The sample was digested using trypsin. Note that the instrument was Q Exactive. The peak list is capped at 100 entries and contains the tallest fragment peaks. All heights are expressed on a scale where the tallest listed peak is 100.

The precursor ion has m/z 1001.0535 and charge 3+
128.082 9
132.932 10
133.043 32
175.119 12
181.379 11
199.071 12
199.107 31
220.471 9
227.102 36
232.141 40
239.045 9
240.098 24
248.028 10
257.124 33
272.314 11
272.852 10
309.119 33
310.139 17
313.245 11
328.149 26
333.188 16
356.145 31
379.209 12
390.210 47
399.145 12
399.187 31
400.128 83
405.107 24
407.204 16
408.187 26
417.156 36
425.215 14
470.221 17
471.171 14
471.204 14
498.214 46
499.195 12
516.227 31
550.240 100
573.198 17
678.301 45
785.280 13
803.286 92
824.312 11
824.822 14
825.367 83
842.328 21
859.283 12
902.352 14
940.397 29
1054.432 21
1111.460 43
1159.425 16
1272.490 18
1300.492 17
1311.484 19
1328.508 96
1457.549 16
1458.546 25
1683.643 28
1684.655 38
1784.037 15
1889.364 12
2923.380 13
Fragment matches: {"175.12": "y1+", "232.14": "y2+", "333.19": "y3+", "390.21": "y4+", "550.24": "y5+", "678.30": "y6+", "825.37": "y7+", "940.40": "y8+", "1054.43": "y9+", "1111.46": "y10+", "1328.51": "y12+", "1457.55": "y13+", "1683.64": "y15+", "842.33": "y15++", "257.12": "b2+", "417.16": "b3+", "516.23": "b4+", "1311.48": "y12-NH3+", "240.10": "b2-NH3+", "399.15": "b3-H2O+", "400.13": "b3-NH3+", "498.21": "b4-H2O+", "499.20": "b4-NH3+", "1300.49": "b11-H2O+", "199.11": "internal PT", "227.10": "internal PE", "310.14": "internal PTE-H2O", "328.15": "internal PTE", "356.15": "internal PEE", "399.19": "internal PTEA", "405.11": "internal C[Carbamidomethyl]ED", "471.17": "internal EDPE", "573.20": "internal PEEGC[Carbamidomethyl]", "133.04": "C(cam) immonium", "1458.55": "y13+ 13C", "1684.66": "y15+ 13C"}
Best candidate: QQC[Carbamidomethyl]VPTEAC[Carbamidomethyl]EDPEEGC[Carbamidomethyl]GNDFQC[Carbamidomethyl]GTGR
How sure: 0.99
PTMs: carbamidomethylation on C3, carbamidomethylation on C9, carbamidomethylation on C16 and carbamidomethylation on C22
Calculated mass: 3000.1379 Da
Error: +0.3 ppm
Matched intensity: 73%
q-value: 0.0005
Stretches of unproven order: P5-D11, P12-E13, G15-C16